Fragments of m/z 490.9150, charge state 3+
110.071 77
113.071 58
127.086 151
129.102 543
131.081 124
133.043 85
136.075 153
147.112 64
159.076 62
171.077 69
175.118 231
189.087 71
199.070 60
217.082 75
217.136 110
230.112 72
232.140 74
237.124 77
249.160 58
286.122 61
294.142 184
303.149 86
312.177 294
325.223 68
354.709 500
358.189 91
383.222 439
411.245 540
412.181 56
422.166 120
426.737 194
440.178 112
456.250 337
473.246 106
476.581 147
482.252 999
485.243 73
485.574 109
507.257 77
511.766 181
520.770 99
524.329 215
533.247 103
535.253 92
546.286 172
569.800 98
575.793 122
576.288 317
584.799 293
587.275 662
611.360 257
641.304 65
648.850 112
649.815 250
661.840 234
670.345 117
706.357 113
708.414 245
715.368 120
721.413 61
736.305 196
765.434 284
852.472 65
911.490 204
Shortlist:
- MK[Carbamyl]QEPVKPEEGR (confidence 85%)
- none of these (confidence 15%)
Molecular formula: C61H103N19O21S
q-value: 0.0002
Measured neutral mass: 1469.723 Da
Order not shown by the fragments: P5-V6, P8-E10
Annotated peaks:
175.118	y1
232.140	y2
286.122	b2-NH3
294.142	y5++
303.149	b2
325.223	internal PVK
358.189	y6++
456.250	y8++
482.252	b8-H2O++
485.243	p-NH3+++
485.574	p-NH3+++ isotope
511.766	y9-H2O++
520.770	y9++
575.793	y10-H2O++
576.288	y10-NH3++
584.799	y10++
587.275	y5
661.840	y11-NH3++
670.345	y11++
715.368	y6
911.490	y8

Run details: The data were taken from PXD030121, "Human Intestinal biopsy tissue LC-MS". Sample organism: Homo sapiens. Conditions of this sample: material: colon biopsy tissue; clinical group: severe ulcerative colitis; treatment: none (no infliximab history). Enzyme used for proteolysis: trypsin. MS2 spectra: HCD, acquired on Orbitrap Exploris 480.